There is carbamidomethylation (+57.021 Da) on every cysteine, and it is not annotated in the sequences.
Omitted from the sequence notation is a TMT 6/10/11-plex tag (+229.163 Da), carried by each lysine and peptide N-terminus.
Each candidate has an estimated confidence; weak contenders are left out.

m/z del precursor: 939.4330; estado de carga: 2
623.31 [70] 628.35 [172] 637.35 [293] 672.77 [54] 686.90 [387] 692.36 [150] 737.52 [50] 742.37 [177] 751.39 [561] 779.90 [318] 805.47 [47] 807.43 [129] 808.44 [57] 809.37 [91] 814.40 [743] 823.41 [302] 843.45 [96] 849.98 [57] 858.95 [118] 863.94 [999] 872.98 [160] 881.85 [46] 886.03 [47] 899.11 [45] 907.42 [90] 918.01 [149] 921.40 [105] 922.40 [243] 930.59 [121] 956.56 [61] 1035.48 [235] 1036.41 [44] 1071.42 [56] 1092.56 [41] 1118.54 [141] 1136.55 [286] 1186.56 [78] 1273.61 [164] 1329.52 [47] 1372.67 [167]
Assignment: AFEDDDITHVEGSVD - 99%
Mods: only the fixed ones | Theoretical neutral mass: 1876.8530 Da | Mass error: -0.8 ppm | Matched intensity: 59% | Source protein: Obg-like ATPase 1 (OLA1, Q9NTK5) | Cleavage: one end was not made by the enzyme | Residues the ladder does not order: A1-D4
Peak labels: 751.39 b_11++, 686.90 b_10++, 779.90 b_12++, 823.41 b_13++, 637.35 b_9++, 1136.55 b_8, 922.40 b_6, 1035.48 b_7, 742.37 y_7, 1372.67 b_10, 1273.61 b_9, 872.98 b_14++, 692.36 b_4, 1118.54 b_8-H2O, 807.43 b_5, 930.59 prec-H2O++, 843.45 y_8, 1186.56 y_11, 956.56 y_9, 808.44 b_5 M+1, 1071.42 y_10, 1036.41 b_7 M+1

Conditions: Sample source (organism): Homo sapiens. Sample details: fraction: 2. Enzyme: trypsin. Instrument used: Orbitrap Fusion Lumos. Fragmentation used: CID. Low-resolution MS/MS; allow 0.5 m/z on fragment masses.